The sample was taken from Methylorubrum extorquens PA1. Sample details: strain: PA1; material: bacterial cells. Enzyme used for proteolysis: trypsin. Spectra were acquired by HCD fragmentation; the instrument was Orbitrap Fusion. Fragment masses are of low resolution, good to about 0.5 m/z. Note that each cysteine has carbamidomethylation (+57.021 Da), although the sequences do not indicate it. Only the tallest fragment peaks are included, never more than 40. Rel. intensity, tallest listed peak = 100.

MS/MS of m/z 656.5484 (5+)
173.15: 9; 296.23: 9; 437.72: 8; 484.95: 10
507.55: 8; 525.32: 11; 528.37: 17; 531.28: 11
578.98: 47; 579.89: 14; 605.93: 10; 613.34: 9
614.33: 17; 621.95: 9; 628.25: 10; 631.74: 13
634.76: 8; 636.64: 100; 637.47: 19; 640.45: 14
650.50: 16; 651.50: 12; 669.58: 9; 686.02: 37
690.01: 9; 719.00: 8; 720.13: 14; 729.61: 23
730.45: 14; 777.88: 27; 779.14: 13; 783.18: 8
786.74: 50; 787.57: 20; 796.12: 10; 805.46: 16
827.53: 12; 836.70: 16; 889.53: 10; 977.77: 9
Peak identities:
mz,ion
296.23,b3-H2O
484.95,y9++
507.55,y4-H2O
525.32,y4
528.37,b10++ or y10++
578.98,y11++
614.33,b6
636.64,y12++
669.58,b13++
686.02,y13++
719.00,b14++
729.61,y14++
786.74,y15++
Proposed peptide: LTVQTAQGQKGPQVTAVNSVDTSTAEAAPPRR
Posterior probability: 90%
Not ruled out: none
Mods: none | Formula: C137H232N44O49 | Theoretical neutral mass: 3277.7015 Da | Precursor error: +1.3 ppm | Intensity explained: 50% | Bonds covered: 10 of 31 | Observed mass: 3277.706 Da | Residues whose order the peaks leave open: L1-A6, Q7-Q13, T15-V17, T22-S23, T24-A28, P29-R32